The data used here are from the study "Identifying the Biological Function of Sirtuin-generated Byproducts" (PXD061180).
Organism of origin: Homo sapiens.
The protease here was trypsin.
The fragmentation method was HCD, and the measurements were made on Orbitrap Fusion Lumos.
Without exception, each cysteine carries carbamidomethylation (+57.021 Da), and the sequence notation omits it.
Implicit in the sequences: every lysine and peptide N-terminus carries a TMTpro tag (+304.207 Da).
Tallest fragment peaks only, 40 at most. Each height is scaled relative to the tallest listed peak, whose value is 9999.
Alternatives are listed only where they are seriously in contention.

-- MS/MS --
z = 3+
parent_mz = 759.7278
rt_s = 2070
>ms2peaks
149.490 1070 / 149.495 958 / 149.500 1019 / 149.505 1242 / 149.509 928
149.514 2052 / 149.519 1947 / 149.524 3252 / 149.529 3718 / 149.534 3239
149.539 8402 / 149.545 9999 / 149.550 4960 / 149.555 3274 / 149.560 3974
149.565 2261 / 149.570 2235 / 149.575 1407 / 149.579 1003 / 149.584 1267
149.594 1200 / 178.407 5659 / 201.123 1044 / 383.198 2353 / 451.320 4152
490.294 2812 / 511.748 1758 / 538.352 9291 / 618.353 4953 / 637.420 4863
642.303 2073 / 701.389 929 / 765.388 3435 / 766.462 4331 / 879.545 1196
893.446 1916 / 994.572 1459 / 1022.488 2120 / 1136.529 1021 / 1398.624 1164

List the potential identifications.
GQQM[Oxidation]QENFDIEVSK (very strong)

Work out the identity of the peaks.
{"451.320": "y1", "490.294": "b2", "538.352": "y2", "618.353": "b3", "637.420": "y3", "701.389": "b4-64", "765.388": "b4", "766.462": "y4", "879.545": "y5", "893.446": "b5", "994.572": "y6", "1022.488": "b6", "1136.529": "b7", "1398.624": "b9"}

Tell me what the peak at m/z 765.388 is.
Ion b4 is the peak at m/z 765.388: the first 4 residues (GQQM), charge 1+.